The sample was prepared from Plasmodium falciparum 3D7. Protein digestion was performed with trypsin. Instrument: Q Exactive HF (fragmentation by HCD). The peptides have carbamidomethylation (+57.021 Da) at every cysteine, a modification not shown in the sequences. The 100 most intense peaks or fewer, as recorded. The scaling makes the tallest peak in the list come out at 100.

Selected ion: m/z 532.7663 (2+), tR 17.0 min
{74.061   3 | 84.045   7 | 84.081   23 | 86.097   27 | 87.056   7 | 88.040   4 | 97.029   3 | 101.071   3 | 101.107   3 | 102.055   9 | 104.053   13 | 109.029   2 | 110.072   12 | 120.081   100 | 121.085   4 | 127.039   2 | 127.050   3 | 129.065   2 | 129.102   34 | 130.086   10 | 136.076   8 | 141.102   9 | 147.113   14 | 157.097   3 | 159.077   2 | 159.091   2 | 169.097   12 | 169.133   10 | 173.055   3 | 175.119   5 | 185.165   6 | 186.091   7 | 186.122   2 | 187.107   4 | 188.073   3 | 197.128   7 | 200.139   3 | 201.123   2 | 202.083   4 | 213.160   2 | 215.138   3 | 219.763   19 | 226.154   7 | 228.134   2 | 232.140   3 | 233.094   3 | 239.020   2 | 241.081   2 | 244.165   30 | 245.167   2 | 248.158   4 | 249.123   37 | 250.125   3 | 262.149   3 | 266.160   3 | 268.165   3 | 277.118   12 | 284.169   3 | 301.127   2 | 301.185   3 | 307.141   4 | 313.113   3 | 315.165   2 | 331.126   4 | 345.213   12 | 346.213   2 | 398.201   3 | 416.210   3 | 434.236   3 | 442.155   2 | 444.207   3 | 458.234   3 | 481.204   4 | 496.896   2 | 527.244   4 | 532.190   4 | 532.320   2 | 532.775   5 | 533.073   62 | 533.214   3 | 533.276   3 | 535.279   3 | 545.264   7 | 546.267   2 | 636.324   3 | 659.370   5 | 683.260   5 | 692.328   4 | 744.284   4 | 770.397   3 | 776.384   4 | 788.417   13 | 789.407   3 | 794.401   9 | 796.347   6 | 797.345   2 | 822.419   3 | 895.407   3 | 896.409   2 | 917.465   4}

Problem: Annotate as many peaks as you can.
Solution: y1 = 147.11; y2 = 244.17; y3 = 345.21; y6 = 659.37; y7 = 788.42; y8 = 917.47; b2 = 277.12; y1-18 = 129.10; y1-17 = 130.09; y2-18 = 226.15; y7-18 = 770.40; a2 = 249.12; internal IT-18 = 197.13; internal NI-28 = 200.14; internal SN = 202.08; internal IT = 215.14; internal NI = 228.13; internal ESN-18 = 313.11; internal SNI = 315.17; internal ESN = 331.13; internal ESNI = 444.21; immonium T = 74.06; immonium E-18 = 84.05; immonium K-17 = 84.08; immonium L/I = 86.10; immonium N = 87.06; immonium K = 101.11; immonium E = 102.06; immonium F = 120.08; immonium F isotope = 121.09; y2 isotope = 245.17; a2 isotope = 250.13; y3 isotope = 346.21

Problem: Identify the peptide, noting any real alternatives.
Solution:
- FEESNITPK (98%)